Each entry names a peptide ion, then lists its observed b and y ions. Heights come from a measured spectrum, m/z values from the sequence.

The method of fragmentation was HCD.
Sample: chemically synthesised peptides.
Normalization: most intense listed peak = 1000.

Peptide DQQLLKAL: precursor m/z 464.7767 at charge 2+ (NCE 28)
    132.102 / 440 y1
    203.139 / 450 y2
    244.093 / 1000 b2
    331.234 / 900 y3
    343.234 / 50 y6++
    363.711 / 30 b6++
    372.151 / 640 b3
    399.229 / 30 b7++
    407.263 / 20 y7++
    444.318 / 600 y4
    485.235 / 520 b4
    557.402 / 560 y5
    598.320 / 300 b5
    685.461 / 590 y6
    726.414 / 30 b6
    797.452 / 290 b7

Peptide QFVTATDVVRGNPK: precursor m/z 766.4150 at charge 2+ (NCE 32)
    147.113 / 30 y1
    244.166 / 290 y2
    276.134 / 540 b2
    375.203 / 380 b3
    415.230 / 30 y4
    493.275 / 20 y9++
    528.793 / 70 y10++
    571.331 / 120 y5
    579.317 / 160 y11++
    628.852 / 180 y12++
    670.399 / 110 y6
    702.386 / 170 y13++
    769.468 / 300 y7
    884.495 / 260 y8
    985.543 / 660 y9
    1056.580 / 530 y10
    1157.627 / 1000 y11
    1256.696 / 520 y12
    1288.664 / 140 b12

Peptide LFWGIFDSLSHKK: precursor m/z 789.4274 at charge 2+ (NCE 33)
    147.113 / 110 y1
    261.160 / 280 b2
    275.208 / 100 y2
    412.267 / 160 y3
    447.239 / 60 b3
    481.259 / 60 y8++
    499.299 / 250 y4
    504.261 / 510 b4
    537.801 / 60 y9++
    566.311 / 130 y10++
    612.383 / 60 y5
    617.345 / 60 b5
    659.351 / 650 y11++
    699.415 / 320 y6
    732.885 / 150 y12++
    764.413 / 30 b6
    814.442 / 360 y7
    879.440 / 30 b7
    961.510 / 1000 y8
    1074.594 / 250 y9
    1131.616 / 1000 y10
    1317.695 / 510 y11
    1464.763 / 30 y12

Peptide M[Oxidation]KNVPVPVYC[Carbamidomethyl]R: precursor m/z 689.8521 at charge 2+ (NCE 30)
    175.119 / 60 y1
    276.138 / 130 b2
    390.181 / 120 b3
    489.249 / 180 b4
    498.213 / 20 y3
    616.334 / 20 y10++
    685.370 / 40 b6
    694.334 / 190 y5
    890.455 / 1000 y7
    989.524 / 130 y8
    1103.567 / 210 y9

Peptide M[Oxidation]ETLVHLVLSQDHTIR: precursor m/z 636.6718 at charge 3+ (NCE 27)
    175.119 / 43 y1
    263.658 / 128 y4++
    277.085 / 340 b2
    288.203 / 21 y2
    321.172 / 21 y5++
    364.176 / 170 b6++
    378.133 / 106 b3
    389.251 / 85 y3
    420.718 / 277 b7++
    428.717 / 149 y7++
    470.252 / 128 b8++
    485.259 / 170 y8++
    491.217 / 64 b4
    526.310 / 192 y4
    526.794 / 85 b9++
    534.793 / 106 y9++
    570.310 / 21 b10++
    590.285 / 85 b5
    591.336 / 234 y10++
    641.337 / 170 y5
    659.865 / 830 y11++
    709.399 / 447 y12++
    727.344 / 128 b6
    765.941 / 447 y13++
    769.395 / 128 y6
    810.906 / 43 b14++
    816.465 / 1000 y14++
    840.428 / 106 b7
    856.427 / 489 y7
    880.986 / 234 y15++
    939.497 / 128 b8
    969.511 / 447 y8
    1068.580 / 255 y9
    1181.664 / 106 y10
    1382.698 / 21 b12

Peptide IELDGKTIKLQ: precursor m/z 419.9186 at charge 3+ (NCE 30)
    147.076 / 1000 y1
    243.134 / 603 b2
    260.160 / 449 y2
    301.697 / 13 y5++
    356.218 / 26 b3
    365.745 / 51 y6++
    388.255 / 410 y3
    394.255 / 321 y7++
    451.769 / 385 y8++
    471.245 / 26 b4
    499.798 / 128 b9++
    501.340 / 205 y4
    508.311 / 615 y9++
    572.832 / 654 y10++
    602.387 / 385 y5
    730.482 / 38 y6
    757.409 / 90 b7
    787.504 / 167 y7
    902.531 / 205 y8
    998.588 / 103 b9